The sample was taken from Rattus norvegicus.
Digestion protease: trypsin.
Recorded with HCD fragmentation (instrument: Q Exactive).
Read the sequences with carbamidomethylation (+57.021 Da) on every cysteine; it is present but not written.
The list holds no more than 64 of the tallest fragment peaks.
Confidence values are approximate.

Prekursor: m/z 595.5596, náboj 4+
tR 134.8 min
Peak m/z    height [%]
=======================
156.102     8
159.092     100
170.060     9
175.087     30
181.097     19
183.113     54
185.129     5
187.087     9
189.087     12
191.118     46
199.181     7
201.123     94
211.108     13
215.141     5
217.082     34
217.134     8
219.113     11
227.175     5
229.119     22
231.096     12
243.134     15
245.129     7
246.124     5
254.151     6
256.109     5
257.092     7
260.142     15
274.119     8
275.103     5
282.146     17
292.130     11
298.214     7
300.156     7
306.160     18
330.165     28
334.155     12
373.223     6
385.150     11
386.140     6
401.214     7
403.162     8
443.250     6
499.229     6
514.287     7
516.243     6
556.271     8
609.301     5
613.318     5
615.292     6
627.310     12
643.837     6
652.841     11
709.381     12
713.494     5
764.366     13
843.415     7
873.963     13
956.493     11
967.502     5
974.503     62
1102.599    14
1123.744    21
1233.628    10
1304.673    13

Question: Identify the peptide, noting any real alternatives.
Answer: EVAFWSELLAMKPLHAGHTEL
Estimated confidence: 99%

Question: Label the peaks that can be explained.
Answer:
159.09	W immonium
185.13	internal LA
189.09	internal SE-CO
191.12	internal AF-CO
199.18	internal LL-CO
201.12	a2
211.11	b2-H2O
217.08	internal SE
219.11	internal AF
227.18	internal LL
229.12	b2
231.10	internal TE
243.13	y2-H2O
246.12	internal WS-CO
256.11	internal WS-H2O
260.14	internal MK
274.12	internal WS
282.15	b3-H2O
298.21	internal LLA
300.16	b3
306.16	internal FW-CO
330.17	internal SEL
334.16	internal FW
385.15	internal WSE-H2O
403.16	internal WSE
443.25	internal SELL
516.24	internal WSEL
556.27	y5
609.30	y6-H2O
613.32	internal PLHAGH
615.29	b5-H2O
627.31	y6
643.84	y12-H2O++
652.84	y12++
709.38	y13++
764.37	y7
873.96	y16++
956.49	y9-H2O
974.50	y9
1102.60	y10
1233.63	y11
1304.67	y12